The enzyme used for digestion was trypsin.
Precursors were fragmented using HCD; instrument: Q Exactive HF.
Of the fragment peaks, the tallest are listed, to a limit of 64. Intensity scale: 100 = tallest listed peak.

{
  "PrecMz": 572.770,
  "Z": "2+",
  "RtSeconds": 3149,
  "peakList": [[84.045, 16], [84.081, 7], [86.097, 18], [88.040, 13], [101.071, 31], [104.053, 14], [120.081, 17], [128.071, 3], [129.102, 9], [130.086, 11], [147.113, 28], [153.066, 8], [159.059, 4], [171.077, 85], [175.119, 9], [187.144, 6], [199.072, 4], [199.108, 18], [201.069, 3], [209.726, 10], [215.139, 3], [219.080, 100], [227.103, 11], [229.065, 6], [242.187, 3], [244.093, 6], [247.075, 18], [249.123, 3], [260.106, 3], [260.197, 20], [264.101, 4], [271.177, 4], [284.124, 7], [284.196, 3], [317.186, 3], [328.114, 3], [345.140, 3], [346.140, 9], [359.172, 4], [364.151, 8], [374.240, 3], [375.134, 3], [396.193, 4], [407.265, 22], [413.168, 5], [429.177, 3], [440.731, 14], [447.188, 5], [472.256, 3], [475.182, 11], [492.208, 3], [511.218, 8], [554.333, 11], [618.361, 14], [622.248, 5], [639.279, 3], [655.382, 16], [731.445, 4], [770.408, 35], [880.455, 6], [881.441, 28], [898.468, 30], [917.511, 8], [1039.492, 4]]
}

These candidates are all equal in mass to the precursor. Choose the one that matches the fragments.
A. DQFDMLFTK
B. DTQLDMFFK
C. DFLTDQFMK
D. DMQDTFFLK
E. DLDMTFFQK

Which one? D, DMQDTFFLK. Matched b and y ion counts: 2 for A, 2 for B, 1 for C, 9 for D and 2 for E.

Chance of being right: 99%
Peaks accounted for: a(2) 219.080; y(6) 770.408; imm Q 101.071; y(7) 898.468; y(7)-NH3 881.441; y(1) 147.113; y(3) 407.265; y(2) 260.197; b(2) 247.075; imm L/I 86.097; imm F 120.081; imm Q-NH3 84.045; y(5) 655.382; imm M 104.053; y(7)-H2O^2+ 440.731; a(1) 88.040; y(1)-NH3 130.086; y(4) 554.333; y(1)-H2O 129.102; internal DTF-H2O 346.140; internal DTFF 511.218; internal DTF 364.151; imm K-NH3 84.081; y(7)-H2O 880.455; b(2)-H2O 229.065; internal QD 244.093; internal TFF 396.193; internal TF 249.123; b(3) 375.134; y(2)-H2O 242.187; internal MQ 260.106; internal QDTF 492.208; internal QDT 345.140